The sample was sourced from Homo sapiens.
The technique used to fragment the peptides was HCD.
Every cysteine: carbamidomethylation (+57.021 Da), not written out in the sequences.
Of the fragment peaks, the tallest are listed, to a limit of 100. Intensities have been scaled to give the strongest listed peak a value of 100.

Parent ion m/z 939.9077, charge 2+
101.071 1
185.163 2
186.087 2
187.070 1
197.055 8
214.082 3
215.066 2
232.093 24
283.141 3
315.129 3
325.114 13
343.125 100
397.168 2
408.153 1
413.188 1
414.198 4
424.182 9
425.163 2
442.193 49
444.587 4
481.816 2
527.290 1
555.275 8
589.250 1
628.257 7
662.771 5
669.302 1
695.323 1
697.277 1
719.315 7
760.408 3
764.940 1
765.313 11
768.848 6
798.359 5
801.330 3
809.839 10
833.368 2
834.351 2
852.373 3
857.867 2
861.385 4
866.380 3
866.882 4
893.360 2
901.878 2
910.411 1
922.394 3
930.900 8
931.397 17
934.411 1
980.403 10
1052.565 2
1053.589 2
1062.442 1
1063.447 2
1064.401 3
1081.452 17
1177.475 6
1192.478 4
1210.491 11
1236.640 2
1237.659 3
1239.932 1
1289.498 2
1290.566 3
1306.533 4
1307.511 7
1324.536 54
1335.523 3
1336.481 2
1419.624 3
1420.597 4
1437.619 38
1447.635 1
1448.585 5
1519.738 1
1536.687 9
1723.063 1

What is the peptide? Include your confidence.
- (+42.01)-DGQVINETSQHHDDLE: very high, 99%

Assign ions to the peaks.
ion	m/z
b3	343.125
y11	1324.536
b4	442.193
y12	1437.619
parent-NH3^2	931.397
y9	1081.452
b3-H2O	325.114
y6	765.313
y10	1210.491
b14^2	809.839
y8	980.403
y13	1536.687
b4-H2O	424.182
b2-H2O	197.055
b5	555.275
parent-H2O^2	930.900
y5	628.257
y11-NH3	1307.511
y12^2	719.315
y13^2	768.848
b7	798.359
y11^2	662.771
y11-H2O	1306.533
a4	414.198
y15^2	861.385
b15^2+i	866.882
y10-H2O	1192.478
y12-NH3	1420.597
b15^2	866.380
a3	315.129
b14-NH3^2	801.330
b4-NH3	425.163
b2	215.066
int. GQ	186.087
y9-H2O	1063.447
b15-NH3^2	857.867
imm(Q)	101.071
a2	187.070

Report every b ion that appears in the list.
b2, b3, b4, b5, b7, b14 and b15.

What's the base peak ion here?
The ion at m/z 343.125 is b3, corresponding to the first 3 residues (DGQ), charge 1+.

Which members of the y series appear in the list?
y5, y6, y8, y9, y10, y11, y12, y13 and y15.